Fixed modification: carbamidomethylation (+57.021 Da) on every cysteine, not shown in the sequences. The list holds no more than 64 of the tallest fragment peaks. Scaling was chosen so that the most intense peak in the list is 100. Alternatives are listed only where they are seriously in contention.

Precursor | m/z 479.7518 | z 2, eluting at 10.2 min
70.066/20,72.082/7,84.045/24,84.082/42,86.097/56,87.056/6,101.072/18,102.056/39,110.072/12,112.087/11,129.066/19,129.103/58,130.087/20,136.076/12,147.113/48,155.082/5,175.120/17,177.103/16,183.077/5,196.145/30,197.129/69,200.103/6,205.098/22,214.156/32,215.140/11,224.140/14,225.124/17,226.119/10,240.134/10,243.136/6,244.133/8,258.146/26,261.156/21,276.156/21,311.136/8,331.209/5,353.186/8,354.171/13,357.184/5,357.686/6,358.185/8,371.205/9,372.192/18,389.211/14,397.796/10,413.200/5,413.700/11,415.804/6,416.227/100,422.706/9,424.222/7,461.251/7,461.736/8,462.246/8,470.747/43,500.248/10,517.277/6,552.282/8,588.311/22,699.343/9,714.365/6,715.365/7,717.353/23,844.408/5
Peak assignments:
84.045  immonium E-H2O
84.082  immonium K-NH3
86.097  immonium L/I
87.056  immonium N
101.072  a1
102.056  immonium E
129.103  y1-H2O
130.087  y1-NH3
147.113  y1
214.156  a2
224.140  b2-H2O
225.124  b2-NH3
244.133  y2-NH3
261.156  y2
353.186  b3-H2O
354.171  b3-NH3
371.205  y3-H2O
372.192  y3-NH3
389.211  y3
424.222  b4-H2O
470.747  p-H2O 2+
500.248  y4-NH3
517.277  y4
552.282  b5-H2O
588.311  y5
699.343  y6-H2O
717.353  y6
Best hit: QIEAQQNK
Reliability: 99%
Matched intensity: 52%
Bonds covered: 6 of 7
From protein: RNA polymerase II-associated protein 3 (RPAP3, Q9H6T3)
Taxon: Homo sapiens
Neutral mass: 957.489 Da

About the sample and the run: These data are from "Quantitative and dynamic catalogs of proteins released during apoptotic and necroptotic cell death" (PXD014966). Sample: Homo sapiens. Experimental condition: time: 7 h; method: label-free. Enzyme used for proteolysis: trypsin. Precursor fragmentation: HCD.